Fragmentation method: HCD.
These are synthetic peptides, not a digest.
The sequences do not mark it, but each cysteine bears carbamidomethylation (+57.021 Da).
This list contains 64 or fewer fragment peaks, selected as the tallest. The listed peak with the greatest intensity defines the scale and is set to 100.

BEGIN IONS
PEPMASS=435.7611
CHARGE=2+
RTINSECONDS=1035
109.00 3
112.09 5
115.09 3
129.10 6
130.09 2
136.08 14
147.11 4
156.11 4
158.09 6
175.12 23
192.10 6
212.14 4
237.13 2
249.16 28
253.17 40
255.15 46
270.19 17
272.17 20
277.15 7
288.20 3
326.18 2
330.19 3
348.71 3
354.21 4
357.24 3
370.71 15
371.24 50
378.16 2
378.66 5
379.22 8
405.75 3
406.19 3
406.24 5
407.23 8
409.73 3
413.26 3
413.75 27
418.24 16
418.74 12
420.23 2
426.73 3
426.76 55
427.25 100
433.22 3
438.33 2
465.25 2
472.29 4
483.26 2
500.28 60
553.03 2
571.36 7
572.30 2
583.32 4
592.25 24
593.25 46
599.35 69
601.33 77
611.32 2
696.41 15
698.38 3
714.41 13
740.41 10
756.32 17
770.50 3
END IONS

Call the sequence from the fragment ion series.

At charge 2+, a precursor m/z of 435.7611 gives a neutral mass of 869.508 Da.

From the C-terminus, the y series, with water plus one proton (19.018) as its origin:
y1 175.12: +156.10 = R
y2 272.17: +97.05 = P
y? 601.33: +329.16 = unidentified residues
What is left from the last y ion to MH+: 269.18 = a gap that fits L/I + R (order open)

Reading from the N-terminal end, the b series starts at a proton (1.007):
b2 270.19: +269.18 = a gap that fits L/I + R (order open)
b3 371.24: +101.05 = T
b4 500.28: +129.04 = E
b5 599.35: +99.07 = V
b6 696.41: +97.06 = P
The whole peptide (MH+ - H2O) lies 156.09 above the last b ion, matching R

From these steps alone: {269.18}TEVPR.

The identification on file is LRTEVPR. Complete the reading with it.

LR weighs 269.185, for the gap of 269.18.
Peptide mass: 869.508 Da (calculated).

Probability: 99%
Peak annotations: 427.25 [prec-NH3++]; 601.33 [y5+]; 599.35 [b5+]; 500.28 [b4+]; 426.76 [prec-H2O++]; 371.24 [b3+]; 255.15 [y2-NH3+]; 253.17 [b2-NH3+]; 175.12 [y1+]; 272.17 [y2+]; 270.19 [b2+]; 696.41 [b6+]; 370.71 [y6-NH3++]; 740.41 [y6-NH3+]; 379.22 [y6++]; 571.36 [a5+]; 158.09 [y1-NH3+]; 112.09 [Imm-R-NH3]; 472.29 [a4+]; 583.32 [y5-H2O+]; 354.21 [b3-NH3+]; 348.71 [b6++]; 483.26 [b4-NH3+]